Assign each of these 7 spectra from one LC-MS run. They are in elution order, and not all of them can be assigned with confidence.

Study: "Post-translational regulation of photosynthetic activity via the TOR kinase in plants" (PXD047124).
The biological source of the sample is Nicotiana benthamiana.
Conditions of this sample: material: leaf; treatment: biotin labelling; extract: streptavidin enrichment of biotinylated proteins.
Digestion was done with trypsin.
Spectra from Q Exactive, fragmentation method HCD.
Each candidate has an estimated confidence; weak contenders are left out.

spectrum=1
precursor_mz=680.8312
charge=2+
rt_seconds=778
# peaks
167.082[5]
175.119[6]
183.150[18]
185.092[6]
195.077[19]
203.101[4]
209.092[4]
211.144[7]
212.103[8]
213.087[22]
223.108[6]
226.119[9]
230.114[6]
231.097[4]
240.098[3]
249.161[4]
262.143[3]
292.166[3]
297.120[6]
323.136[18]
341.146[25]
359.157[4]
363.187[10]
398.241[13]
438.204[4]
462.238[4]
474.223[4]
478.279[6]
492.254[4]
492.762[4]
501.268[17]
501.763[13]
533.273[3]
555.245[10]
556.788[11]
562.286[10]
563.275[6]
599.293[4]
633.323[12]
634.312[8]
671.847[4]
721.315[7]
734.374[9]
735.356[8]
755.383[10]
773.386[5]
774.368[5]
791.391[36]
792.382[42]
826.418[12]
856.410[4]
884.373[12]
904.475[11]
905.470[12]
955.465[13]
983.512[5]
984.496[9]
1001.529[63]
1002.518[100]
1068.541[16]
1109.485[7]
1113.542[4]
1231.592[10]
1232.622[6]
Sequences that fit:
* ETQPLGTAAQ[Deamidated]TDK (prob. 80%)
Measured neutral mass: 1359.648 Da
Peaks accounted for: internal-PL-CO at 183.150 | a2 at 203.101 | internal-PL at 211.144 | internal-TQ-H2O at 212.103 | b2-H2O at 213.087 | internal-QP at 226.119 | internal-TQ at 230.114 | b2 at 231.097 | y2 at 262.143 | b3-H2O at 341.146 | b3 at 359.157 | y3 at 363.187 | b4-H2O at 438.204 | y4-H2O at 474.223 | y10-H2O^2 at 492.762 | y10^2 at 501.763 | y11-H2O^2 at 556.788 | y5 at 563.275 | y6 at 634.312 | y7 at 735.356 | y8-H2O at 774.368 | y8 at 792.382 | y9 at 905.470 | y10-H2O at 984.496 | y10 at 1002.518 | y11-NH3 at 1113.542 | y12 at 1231.592

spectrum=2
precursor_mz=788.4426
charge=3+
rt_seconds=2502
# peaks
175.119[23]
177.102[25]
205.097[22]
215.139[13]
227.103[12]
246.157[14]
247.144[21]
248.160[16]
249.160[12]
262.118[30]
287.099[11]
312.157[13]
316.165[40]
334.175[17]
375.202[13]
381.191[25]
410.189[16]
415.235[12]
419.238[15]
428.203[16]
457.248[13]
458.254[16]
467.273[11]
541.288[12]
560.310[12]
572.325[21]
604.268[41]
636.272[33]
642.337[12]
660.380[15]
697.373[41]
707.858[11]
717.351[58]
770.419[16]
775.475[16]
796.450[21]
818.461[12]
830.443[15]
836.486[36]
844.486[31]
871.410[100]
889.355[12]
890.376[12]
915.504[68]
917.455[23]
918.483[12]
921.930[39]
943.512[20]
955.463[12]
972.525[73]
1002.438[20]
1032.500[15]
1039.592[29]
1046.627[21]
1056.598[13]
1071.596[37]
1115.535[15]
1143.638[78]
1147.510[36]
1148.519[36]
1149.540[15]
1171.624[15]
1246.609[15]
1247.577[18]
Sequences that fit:
* KLPVDPSVPIVM[Oxidation]VGPGTGLAPFR (prob. 90%)
Molecular formula: C109H179N27O29S
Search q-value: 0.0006
Measured neutral mass: 2362.306 Da
Cleavage: one end was not made by the enzyme
Stretches of unproven order: K1-V8, V11-M12, G16-T17, G18-A20, P21-F22
Peaks accounted for: y1 at 175.119 | internal-PVD at 312.157 | internal-APF at 316.165 | y3 at 419.238 | internal-PIVM[Oxidation] at 457.248 | y9^2 at 458.254 | b9^2 at 467.273 | y6 at 660.380 | y8 at 818.461 | b8 at 836.486 | y9 at 915.504 | y10 at 972.525 | b10 at 1046.627 | y11 at 1071.596

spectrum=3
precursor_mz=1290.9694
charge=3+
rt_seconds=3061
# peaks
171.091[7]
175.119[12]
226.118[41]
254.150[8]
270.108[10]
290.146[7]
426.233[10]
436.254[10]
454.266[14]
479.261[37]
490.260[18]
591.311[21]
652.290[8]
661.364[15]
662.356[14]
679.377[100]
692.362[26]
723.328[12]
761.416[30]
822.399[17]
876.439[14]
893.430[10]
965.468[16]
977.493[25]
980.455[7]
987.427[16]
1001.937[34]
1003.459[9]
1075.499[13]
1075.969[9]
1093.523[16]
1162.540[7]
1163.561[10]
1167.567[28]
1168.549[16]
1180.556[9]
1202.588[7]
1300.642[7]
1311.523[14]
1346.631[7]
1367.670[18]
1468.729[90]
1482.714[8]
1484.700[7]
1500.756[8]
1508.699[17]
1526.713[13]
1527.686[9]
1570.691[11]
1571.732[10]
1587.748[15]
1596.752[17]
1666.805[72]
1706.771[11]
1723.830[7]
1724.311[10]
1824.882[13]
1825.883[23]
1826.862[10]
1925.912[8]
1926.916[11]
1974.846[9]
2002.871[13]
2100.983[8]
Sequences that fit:
* VTPQPGVPPEEAGAAVAAESSTGIWTTVW[Trp->Kynurenin]TDGLTSLDR (prob. 40%)
Measured neutral mass: 3869.886 Da
Peaks accounted for: y1 at 175.119 | internal-PQ at 226.118 | internal-PGV at 254.150 | y2 at 290.146 | b4 at 426.233 | internal-PQPGV at 479.261 | y4 at 490.260 | y5 at 591.311 | b7-H2O at 661.364 | b7-NH3 at 662.356 | b7 at 679.377 | y7 at 761.416 | y8 at 876.439 | y9 at 977.493 | y10 at 1167.567 | b12 at 1202.588 | y12 at 1367.670 | y13 at 1468.729 | b16 at 1500.756 | y31-H2O^2 at 1587.748 | y31^2 at 1596.752 | y16 at 1824.882 | y16+i at 1825.883 | y36-H2O^2 at 1826.862

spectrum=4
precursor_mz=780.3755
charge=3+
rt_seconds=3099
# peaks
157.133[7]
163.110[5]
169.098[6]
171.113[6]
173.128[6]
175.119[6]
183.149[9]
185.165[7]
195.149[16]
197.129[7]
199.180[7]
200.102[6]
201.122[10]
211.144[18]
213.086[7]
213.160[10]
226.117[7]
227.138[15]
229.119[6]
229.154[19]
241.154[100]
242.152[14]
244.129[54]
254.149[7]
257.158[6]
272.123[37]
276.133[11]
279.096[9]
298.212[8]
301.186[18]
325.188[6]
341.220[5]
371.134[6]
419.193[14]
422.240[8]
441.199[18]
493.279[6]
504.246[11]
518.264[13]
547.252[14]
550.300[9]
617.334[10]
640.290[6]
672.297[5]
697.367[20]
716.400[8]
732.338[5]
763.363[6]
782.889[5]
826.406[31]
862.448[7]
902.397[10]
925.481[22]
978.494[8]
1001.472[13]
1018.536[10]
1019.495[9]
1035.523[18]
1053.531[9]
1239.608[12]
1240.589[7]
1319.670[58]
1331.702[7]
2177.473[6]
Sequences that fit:
* [Carbamidomethyl]-DVFAGIDPDLDAQVEFGAFQK (prob. 70%)
Measured neutral mass: 2338.105 Da
Peaks accounted for: internal-AGI at 242.152 | a2 at 244.129 | b2 at 272.123 | internal-FAG at 276.133 | b3 at 419.193 | y3 at 422.240 | internal-IDPD at 441.199 | y4 at 493.279 | internal-QVEF at 504.246 | y9-H2O^2 at 518.264 | b5 at 547.252 | y5 at 550.300 | internal-PDLDAQ at 640.290 | y6 at 697.367 | y14^2 at 782.889 | y7 at 826.406 | y8 at 925.481 | y9-H2O at 1035.523 | y9 at 1053.531 | y11 at 1239.608

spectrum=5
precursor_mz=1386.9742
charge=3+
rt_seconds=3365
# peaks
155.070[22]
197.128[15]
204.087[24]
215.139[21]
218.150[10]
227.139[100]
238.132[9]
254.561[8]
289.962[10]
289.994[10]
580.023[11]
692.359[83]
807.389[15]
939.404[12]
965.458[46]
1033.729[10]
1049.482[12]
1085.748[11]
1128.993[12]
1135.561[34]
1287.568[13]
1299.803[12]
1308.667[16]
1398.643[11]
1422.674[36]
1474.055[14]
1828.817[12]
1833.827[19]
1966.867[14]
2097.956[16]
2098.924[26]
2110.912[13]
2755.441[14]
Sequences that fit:
* VKYLGPFSGESPSYLTGEFPGDYGWDTAGLSADPETFAK with an M+2 precursor (prob. 60%)
Measured neutral mass: 4157.901 Da (M+2 peak)
Peaks accounted for: y2 at 218.150 | y6 at 692.359 | y7 at 807.389 | y9 at 965.458 | y20^2 at 1049.482 | y11 at 1135.561 | y14 at 1422.674 | y17 at 1828.817 | y20 at 2097.956

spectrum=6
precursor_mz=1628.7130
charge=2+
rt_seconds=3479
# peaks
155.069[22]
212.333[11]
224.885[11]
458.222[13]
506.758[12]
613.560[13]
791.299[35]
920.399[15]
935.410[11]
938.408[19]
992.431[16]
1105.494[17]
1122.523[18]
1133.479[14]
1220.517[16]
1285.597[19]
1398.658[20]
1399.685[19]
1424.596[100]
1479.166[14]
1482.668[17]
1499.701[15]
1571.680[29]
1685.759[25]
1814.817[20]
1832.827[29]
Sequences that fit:
* YLGPFSGESPSYLTGEFPGDYGWDTAGLSAD (prob. 90%)
Molecular formula: C149H202N32O51
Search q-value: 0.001
Measured neutral mass: 3255.411 Da
Cleavage: one end was not made by the enzyme
Stretches of unproven order: Y1-S9, P10-S11, G15-E16, P18-Y21, W23-D31
Peaks accounted for: b9-H2O at 920.399 | y9 at 935.410 | b9 at 938.408 | y10 at 992.431 | b11 at 1122.523 | b12 at 1285.597 | b13 at 1398.658 | y14 at 1424.596 | b14 at 1499.701 | y15 at 1571.680 | b16 at 1685.759 | b17-H2O at 1814.817 | b17 at 1832.827

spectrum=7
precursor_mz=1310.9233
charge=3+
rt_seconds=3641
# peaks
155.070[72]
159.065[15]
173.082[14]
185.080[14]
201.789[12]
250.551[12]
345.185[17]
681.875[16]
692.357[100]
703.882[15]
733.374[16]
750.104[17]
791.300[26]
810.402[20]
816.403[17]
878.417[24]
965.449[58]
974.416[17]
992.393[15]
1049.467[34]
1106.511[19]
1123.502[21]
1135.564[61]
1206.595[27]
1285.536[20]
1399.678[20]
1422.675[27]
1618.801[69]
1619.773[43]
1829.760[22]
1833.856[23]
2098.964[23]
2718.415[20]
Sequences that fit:
* YLGP[Oxidation]FSGNSPSYLTGEFPGDYGWDTAGLSADPETFAK (prob. 15%)
* YLGPFSGNSP[Oxidation]SYLTGEFPGDYGWDTAGLSADPETFAK (prob. 15%)
The fragments leave the site open.
Measured neutral mass: 3929.748 Da
Peaks accounted for under the best match: y6 at 692.357 | y8 at 878.417 | y9 at 965.449 | y20^2 at 1049.467 | b11 at 1123.502 | y11 at 1135.564 | y12 at 1206.595 | b13 at 1399.678 | y14 at 1422.675 | b17 at 1833.856